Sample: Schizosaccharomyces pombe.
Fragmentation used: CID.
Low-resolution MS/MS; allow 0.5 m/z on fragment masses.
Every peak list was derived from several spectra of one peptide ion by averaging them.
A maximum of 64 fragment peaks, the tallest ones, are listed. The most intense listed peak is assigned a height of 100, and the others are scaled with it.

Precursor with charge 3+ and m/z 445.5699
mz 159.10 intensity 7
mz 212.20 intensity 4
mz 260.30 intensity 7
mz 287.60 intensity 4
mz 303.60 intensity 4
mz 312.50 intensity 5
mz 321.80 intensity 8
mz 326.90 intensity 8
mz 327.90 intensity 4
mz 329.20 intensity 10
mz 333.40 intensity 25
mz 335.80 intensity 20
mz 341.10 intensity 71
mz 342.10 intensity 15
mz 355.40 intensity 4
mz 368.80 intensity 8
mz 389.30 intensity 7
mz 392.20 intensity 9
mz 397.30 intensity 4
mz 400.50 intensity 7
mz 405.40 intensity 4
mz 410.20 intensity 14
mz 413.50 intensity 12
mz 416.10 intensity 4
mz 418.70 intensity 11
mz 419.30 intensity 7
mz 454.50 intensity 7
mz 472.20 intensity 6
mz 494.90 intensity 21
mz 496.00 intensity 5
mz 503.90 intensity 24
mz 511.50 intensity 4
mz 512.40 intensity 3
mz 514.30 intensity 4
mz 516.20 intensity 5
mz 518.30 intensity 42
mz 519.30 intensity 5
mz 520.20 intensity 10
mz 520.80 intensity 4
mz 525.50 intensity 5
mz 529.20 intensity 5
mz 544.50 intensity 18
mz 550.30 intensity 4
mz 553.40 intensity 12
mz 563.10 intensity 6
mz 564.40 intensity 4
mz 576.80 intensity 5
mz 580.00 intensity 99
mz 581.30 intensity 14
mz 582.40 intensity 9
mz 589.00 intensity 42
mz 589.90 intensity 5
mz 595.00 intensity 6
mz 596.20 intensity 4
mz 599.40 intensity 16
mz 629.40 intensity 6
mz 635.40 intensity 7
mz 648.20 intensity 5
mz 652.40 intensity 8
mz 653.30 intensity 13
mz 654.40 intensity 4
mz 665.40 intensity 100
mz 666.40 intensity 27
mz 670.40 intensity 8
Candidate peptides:
1. GTAVVNGAFEEIK (prob. 0.99)
Monoisotopic mass: 1333.6878 Da; Share of listed intensity explained: 64%; Protein: Peroxiredoxin tpx1 (tpx1, O74887); Organism: Schizosaccharomyces pombe
Peak annotations: b2 (159.10), y2 (260.30), b8-H2O 2+ (326.90), b4 (329.20), y5 2+ (333.40), b8 2+ (335.80), y6 2+ (368.80), y3 (389.30), y7 2+ (397.30), b5-H2O (410.20), y9-H2O 2+ (494.90), y9 2+ (503.90), y4 (518.30), y4 M+1 (519.30), y10-H2O 2+ (544.50), y10 2+ (553.40), y11-H2O 2+ (580.00), b7-H2O (581.30), y11 2+ (589.00), b7 (599.40), b8-H2O (652.40), y5 (665.40), y5 M+1 (666.40), b8 (670.40)